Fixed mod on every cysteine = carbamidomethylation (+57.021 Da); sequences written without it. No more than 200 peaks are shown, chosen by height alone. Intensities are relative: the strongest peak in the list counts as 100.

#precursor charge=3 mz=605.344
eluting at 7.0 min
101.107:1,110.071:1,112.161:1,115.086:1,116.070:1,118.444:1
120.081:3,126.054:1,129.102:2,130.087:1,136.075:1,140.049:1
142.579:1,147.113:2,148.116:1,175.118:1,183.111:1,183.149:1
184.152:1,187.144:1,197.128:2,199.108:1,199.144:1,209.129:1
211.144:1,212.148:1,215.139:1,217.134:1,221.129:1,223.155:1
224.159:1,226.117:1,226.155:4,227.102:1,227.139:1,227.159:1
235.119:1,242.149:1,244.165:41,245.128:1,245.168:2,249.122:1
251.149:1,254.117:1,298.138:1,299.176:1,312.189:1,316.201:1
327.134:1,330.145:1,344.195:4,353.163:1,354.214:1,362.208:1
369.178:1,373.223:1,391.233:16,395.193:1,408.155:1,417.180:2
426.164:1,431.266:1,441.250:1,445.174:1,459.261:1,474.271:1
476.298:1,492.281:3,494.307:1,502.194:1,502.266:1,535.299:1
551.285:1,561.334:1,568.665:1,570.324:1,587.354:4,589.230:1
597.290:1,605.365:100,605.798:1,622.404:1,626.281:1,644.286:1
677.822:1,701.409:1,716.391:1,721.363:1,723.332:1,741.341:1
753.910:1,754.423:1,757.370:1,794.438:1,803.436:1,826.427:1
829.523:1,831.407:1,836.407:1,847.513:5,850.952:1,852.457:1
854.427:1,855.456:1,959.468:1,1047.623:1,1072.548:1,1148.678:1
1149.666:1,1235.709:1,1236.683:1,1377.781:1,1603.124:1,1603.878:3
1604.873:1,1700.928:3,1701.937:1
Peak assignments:
147.113 y1
494.307 y4
622.404 y5
847.513 y7
1047.623 y9
1148.678 y10
1235.709 y11
1377.781 y13
753.910 y14(2+)
1603.878 y15
535.299 y15(3+)
1700.928 y16
211.144 b2
854.427 b9
129.102 y1-18
130.087 y1-17
476.298 y4-18
836.407 b9-18
183.149 a2
826.427 a9
101.107 immonium K
110.071 immonium H
148.116 y1 iso1
184.152 a2 iso1
212.148 b2 iso1
1604.873 y15 iso1
1701.937 y16 iso1
Top hit: LPPEAASTSLPQKPHLK - fairly confident, 90%
Modified residues: none
Backbone bonds with an ion: 12 of 16
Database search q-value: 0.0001
Order not shown by the fragments: P11-Q12, P14-L16

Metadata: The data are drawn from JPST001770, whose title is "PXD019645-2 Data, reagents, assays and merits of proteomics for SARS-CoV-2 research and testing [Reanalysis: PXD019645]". Proteins were cut into peptides with trypsin. Data were collected on Orbitrap Fusion Lumos.